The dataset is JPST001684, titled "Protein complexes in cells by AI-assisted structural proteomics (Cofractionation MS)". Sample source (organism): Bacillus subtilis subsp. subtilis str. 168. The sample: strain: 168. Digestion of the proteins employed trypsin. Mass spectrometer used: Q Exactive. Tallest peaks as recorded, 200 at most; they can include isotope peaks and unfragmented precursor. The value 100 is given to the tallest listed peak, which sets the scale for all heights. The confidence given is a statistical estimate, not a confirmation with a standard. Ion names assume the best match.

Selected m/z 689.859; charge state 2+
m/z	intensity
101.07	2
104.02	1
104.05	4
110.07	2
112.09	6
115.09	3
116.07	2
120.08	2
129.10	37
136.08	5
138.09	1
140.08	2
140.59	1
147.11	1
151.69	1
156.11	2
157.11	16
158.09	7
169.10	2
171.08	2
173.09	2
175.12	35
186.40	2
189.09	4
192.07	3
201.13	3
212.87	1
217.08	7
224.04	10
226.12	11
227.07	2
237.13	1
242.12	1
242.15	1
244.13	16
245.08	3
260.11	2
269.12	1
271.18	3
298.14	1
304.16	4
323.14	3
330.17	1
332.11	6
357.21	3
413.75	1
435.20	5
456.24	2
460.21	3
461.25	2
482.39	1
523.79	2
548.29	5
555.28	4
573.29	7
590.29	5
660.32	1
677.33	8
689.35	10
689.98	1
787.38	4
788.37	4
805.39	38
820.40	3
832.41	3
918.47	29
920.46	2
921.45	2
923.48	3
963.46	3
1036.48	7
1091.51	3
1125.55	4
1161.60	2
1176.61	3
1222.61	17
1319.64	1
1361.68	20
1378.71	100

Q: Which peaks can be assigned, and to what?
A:
y1 175.12
y7 923.48
y9 1125.55
y10 1222.61
b4 456.24
b7 832.41
b8 963.46
b9 1091.51
y1-H2O 157.11
y1-NH3 158.09
y2-NH3 271.18
b2-NH3 237.13
precursor 1378.71
Q immonium 101.07
M immonium 104.05
R-NH3 immonium 112.09
F immonium 120.08

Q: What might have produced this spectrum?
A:
- RPAMFQTMQLR (secure)

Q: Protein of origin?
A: Aspartate--tRNA(Asp/Asn) ligase (aspS, O32038), residues 137 to 147.

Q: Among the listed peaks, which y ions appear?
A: y1, y7, y9 and y10.

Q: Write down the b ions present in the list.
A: b4, b7, b8 and b9.